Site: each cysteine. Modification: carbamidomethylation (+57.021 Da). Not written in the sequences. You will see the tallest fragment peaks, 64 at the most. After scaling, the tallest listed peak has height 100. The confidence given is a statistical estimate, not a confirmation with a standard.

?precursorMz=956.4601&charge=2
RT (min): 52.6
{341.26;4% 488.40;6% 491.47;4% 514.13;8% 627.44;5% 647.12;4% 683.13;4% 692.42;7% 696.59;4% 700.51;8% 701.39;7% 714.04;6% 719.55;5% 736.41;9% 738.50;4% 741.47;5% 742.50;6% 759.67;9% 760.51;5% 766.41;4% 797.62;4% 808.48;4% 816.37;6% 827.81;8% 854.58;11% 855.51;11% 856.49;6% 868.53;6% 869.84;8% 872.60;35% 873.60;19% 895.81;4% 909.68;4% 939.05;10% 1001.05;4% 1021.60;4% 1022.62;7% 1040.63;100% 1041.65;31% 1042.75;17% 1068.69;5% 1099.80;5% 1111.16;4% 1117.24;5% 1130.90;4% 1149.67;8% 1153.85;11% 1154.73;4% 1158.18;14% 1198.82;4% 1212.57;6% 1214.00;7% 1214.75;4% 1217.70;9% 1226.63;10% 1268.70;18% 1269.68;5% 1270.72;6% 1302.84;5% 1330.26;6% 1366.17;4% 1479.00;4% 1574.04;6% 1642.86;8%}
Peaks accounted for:
341.26 → y3
488.40 → y4
700.51 → y6
1040.63 → y10
1153.85 → y11
1268.70 → y12
759.67 → b7
1212.57 → b12
797.62 → y7-H2O
627.44 → b6-NH3
741.47 → b7-H2O
742.50 → b7-NH3
854.58 → b8-H2O or y8-H2O
872.60 → y8 or b8
760.51 → b7 13C
1041.65 → y10 13C
1154.73 → y11 13C
1269.68 → y12 13C
Potential peptides:
#1 GDLMNIDIPAGDPDFPPK 90%
Chemical formula: C85H130N20O28S | Precursor error: -1.4 ppm | Share of listed intensity explained: 47% | Protein match: linoleate 8R-lipoxygenase (ACA1_097600, L8GJT1) | Location: 208-225 | Species: Acanthamoeba castellanii | Observed mass: 1910.906 Da

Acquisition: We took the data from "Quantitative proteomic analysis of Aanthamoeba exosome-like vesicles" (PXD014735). Organism(s): Acanthamoeba castellanii. The sample: strain: ATCC 30010; material: extracellular vesicles from culture supernatant; medium: PYG medium (proteose peptone yeast extract glucose); extract: exosome-like vesicle protein, trypsin digest, desalted. Proteins were digested with trypsin. Spectra from LTQ Orbitrap, fragmentation method CID. Fragments were measured at unit resolution, so match them within 0.5 m/z.